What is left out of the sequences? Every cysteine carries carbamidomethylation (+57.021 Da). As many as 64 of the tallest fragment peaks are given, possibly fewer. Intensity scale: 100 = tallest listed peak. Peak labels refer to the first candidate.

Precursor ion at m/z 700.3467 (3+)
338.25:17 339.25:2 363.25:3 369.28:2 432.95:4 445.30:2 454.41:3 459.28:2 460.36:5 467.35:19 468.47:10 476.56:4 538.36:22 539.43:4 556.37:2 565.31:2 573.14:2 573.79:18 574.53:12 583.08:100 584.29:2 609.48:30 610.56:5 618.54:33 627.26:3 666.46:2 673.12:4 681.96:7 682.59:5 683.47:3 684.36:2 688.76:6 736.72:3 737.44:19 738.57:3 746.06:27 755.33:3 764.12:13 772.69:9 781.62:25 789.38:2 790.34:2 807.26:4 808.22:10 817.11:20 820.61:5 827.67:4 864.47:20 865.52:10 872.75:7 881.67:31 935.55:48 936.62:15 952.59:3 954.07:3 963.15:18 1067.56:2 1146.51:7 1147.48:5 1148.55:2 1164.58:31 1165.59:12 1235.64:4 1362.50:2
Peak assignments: y2 = 338.25, y3 = 467.35, y4 = 538.36, y6 = 737.44, y7 = 865.52, y8 = 952.59, y9 = 1067.56, y10 = 1164.58, y10^2 = 583.08, y11 = 1235.64, y11^2 = 618.54, y13^2 = 764.12, y14^2 = 820.61, b4 = 460.36, b7 = 864.47, b7^2 = 432.95, b8 = 935.55, b10^2 = 574.53, b12^2 = 681.96, b13^2 = 746.06, b14^2 = 781.62, b15^2 = 817.11, b16^2 = 881.67, b17^2 = 963.15, b12-H2O^2 = 673.12, b14-H2O^2 = 772.69, b15-H2O^2 = 808.22, b17-H2O^2 = 954.07, y4 isotope = 539.43, y6 isotope = 738.57, b8 isotope = 936.62, y10 isotope = 1165.59
Ranking:
1) KMTVIQYAPDSQQAAEYR, probability 0.99
Chemical formula: C91H143N25O30S
Mass error: +1.4 ppm
Intensity explained: 79%
Bonds covered: 13 of 17
Protein match: Nitrogenase iron protein (nifH, Q1M7Z2)
Location: 225-242
Observed mass: 2098.018 Da
Stretches of unproven order: K1-V4, Q6-Y7

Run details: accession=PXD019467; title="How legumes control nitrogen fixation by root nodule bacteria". This one is from Rhizobium johnstonii 3841. Sample details: strain: 3841; material: bacterial cells (nodule bacteroids mixed with free-living cells); mix: unlabelled pea nodule bacteroids vs 15N-labelled free-living cells (AMS with succinate). The peptides result from digestion with trypsin. The mass spectrometer used was LTQ Orbitrap, with CID as the fragmentation method. Low-resolution MS/MS; allow 0.5 m/z on fragment masses.